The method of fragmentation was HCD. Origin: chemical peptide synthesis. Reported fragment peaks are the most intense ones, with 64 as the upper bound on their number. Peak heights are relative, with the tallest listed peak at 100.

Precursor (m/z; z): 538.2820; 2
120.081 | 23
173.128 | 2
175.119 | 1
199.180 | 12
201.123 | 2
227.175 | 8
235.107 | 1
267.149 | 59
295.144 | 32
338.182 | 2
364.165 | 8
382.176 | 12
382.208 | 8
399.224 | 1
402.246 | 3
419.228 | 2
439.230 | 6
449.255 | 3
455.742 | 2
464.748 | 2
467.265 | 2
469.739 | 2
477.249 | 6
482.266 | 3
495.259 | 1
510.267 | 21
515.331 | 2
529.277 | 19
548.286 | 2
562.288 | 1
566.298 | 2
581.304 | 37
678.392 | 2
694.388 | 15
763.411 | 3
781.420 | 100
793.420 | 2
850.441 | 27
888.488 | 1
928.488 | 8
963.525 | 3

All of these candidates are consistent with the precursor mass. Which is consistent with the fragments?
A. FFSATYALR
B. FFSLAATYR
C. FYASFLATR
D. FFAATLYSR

Choice B (FFSLAATYR). b and y ions matched to peaks: 7 for A, 13 for B, 5 for C and 5 for D.

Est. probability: 0.99
Annotated peaks: y1 at 175.119; y2 at 338.182; y3 at 439.230; y4 at 510.267; y5 at 581.304; y6 at 694.388; y7 at 781.420; y8 at 928.488; y8²⁺ at 464.748; b2 at 295.144; b3 at 382.176; b4 at 495.259; b5 at 566.298; y7-H2O at 763.411; y7-H2O²⁺ at 382.208; y8-H2O²⁺ at 455.742; b3-H2O at 364.165; b4-H2O at 477.249; b5-H2O at 548.286; a2 at 267.149; a4 at 467.265; p-H2O²⁺ at 529.277; internal-SL-CO at 173.128; internal-SL at 201.123; internal-FS at 235.107; internal-FSLA at 419.228; Imm-F at 120.081